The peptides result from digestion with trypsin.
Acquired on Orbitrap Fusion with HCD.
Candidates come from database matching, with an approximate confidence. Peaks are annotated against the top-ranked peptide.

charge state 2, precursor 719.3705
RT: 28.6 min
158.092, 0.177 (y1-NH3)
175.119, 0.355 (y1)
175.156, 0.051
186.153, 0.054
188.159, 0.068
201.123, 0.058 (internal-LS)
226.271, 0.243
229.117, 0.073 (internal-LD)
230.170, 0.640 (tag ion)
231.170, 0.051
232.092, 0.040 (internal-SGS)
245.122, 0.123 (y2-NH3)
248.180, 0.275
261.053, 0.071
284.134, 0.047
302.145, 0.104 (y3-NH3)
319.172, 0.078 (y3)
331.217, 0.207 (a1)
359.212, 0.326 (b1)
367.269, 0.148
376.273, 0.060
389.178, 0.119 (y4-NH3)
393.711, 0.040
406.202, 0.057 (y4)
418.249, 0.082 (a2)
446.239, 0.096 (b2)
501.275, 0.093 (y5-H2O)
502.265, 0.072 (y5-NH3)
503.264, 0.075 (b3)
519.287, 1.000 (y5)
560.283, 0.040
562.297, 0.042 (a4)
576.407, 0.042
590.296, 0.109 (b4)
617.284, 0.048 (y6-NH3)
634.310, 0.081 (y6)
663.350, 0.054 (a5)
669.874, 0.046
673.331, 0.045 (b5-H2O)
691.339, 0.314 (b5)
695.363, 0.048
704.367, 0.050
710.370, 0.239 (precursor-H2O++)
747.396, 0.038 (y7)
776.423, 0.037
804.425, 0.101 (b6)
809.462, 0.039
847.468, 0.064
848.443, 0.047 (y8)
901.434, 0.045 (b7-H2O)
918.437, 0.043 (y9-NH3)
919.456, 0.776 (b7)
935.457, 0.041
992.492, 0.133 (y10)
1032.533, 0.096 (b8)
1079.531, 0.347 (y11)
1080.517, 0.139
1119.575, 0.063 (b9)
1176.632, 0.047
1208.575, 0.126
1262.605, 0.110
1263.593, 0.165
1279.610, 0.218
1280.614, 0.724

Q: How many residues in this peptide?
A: 12 amino acid residues.

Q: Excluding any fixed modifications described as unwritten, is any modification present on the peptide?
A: Yes, it carries a TMT 6/10/11-plex tag on the N-terminus.

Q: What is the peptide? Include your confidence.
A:
- [TMT6plex]-ESGSTLDLSGSR (confidence 99%)